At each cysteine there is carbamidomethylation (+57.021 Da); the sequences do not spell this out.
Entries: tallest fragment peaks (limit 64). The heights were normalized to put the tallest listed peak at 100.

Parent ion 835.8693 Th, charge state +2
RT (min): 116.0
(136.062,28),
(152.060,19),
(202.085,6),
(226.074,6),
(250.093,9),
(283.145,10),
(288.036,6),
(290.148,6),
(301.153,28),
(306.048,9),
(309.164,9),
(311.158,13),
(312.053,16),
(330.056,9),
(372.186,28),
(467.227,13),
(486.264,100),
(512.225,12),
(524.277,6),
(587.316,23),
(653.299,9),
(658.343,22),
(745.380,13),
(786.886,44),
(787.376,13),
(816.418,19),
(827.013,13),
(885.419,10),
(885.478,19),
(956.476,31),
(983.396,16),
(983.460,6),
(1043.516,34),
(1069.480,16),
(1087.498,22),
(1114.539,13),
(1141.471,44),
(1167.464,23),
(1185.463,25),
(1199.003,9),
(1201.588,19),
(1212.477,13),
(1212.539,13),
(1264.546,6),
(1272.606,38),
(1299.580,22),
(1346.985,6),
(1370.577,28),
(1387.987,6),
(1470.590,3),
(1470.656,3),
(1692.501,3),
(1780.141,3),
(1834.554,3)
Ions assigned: y2 = 290.148 | y4 = 486.264 | y5 = 587.316 | y6 = 658.343 | y7 = 745.380 | y8 = 816.418 | y11 = 1141.471 | y12 = 1212.539 | y13 = 1299.580 | y14 = 1370.577 | b2 = 202.085 | b3 = 301.153 | b4 = 372.186 | b13 = 1185.463 | y10-H3PO4 = 956.476 | y11-H3PO4 = 1043.516 | y12-H3PO4 = 1114.539 | y13-H3PO4 = 1201.588 | y14-H3PO4 = 1272.606 | b3-H2O = 283.145 | b13-H3PO4 = 1087.498 | b13-H2O = 1167.464 | precursor-H3PO4 2+ = 786.886
Rank 1: NSVASASAS[+79.9663]ASATPVDR (prob. 95%)
Precursor error: -4.1 ppm
Explained intensity: 66%
Bond coverage: 11 of 16
Precursor neutral mass: 1669.724 Da
Order not fixed by the main ion series: N1-S2, S7-S9, P14-V15, D16-R17

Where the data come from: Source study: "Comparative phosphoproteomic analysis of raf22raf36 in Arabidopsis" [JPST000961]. Biological source: Arabidopsis thaliana. Cleaved with trypsin. Data acquired on TripleTOF 5600.